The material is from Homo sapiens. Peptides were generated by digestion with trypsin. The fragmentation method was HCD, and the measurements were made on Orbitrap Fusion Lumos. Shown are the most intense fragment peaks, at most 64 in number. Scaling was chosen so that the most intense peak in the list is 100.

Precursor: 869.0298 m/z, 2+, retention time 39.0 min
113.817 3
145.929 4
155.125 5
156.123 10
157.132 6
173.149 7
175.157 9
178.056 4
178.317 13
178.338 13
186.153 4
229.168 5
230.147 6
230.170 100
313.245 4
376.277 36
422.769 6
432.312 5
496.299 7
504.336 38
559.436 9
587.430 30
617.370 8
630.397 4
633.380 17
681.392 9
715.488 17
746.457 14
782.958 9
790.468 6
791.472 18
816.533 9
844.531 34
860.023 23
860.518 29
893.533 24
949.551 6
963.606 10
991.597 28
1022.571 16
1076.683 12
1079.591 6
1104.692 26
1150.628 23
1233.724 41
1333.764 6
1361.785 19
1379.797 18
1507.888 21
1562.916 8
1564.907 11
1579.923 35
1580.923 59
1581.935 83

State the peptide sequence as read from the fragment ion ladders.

Precursor: m/z 869.0298; charge: 2+; neutral mass: 1736.045 Da.

For the y series, read from the C-terminus and start from water plus a proton (19.018):
y1 376.277: +357.259 = K(+229.16)
y2 504.336: +128.059 = Q
y3 633.380: +129.044 = E
y4 746.457: +113.077 = L/I
y5 893.533: +147.076 = F
y6 1022.571: +129.038 = E
y7 1150.628: +128.057 = Q
From the final y ion to the full peptide (MH+): 586.42 = K(+229.16) with the terminal +229.16

Take a proton (1.007) as the start and read the b series from the N-terminus:
b1 587.430: +586.423 = K(+229.16) with the terminal +229.16
b2 715.488: +128.058 = Q
b3 844.531: +129.043 = E
b4 991.597: +147.066 = F
b5 1104.692: +113.095 = L/I
b6 1233.724: +129.032 = E
b7 1361.785: +128.061 = Q
Step from the final b ion to the whole peptide (MH+ - H2O): 357.26 = K(+229.16)

The peptide matched here is [TMT6plex]-K[TMT6plex]QEFLEQK[TMT6plex]; its mass is calculated as 1736.044 Da. The steps do not tell L from I, so the letters chosen there are not shown by the ladders.

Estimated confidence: secure
Matched peaks: 230.170 tag ion, 376.277 y1, 496.299 b4++, 504.336 y2, 559.436 a1, 587.430 b1, 617.370 b6++, 633.380 y3, 681.392 b7++, 715.488 b2, 746.457 y4, 816.533 a3, 844.531 b3, 860.023 parent-H2O++, 860.518 parent-NH3++, 893.533 y5, 963.606 a4, 991.597 b4, 1022.571 y6, 1076.683 a5, 1104.692 b5, 1150.628 y7, 1233.724 b6, 1361.785 b7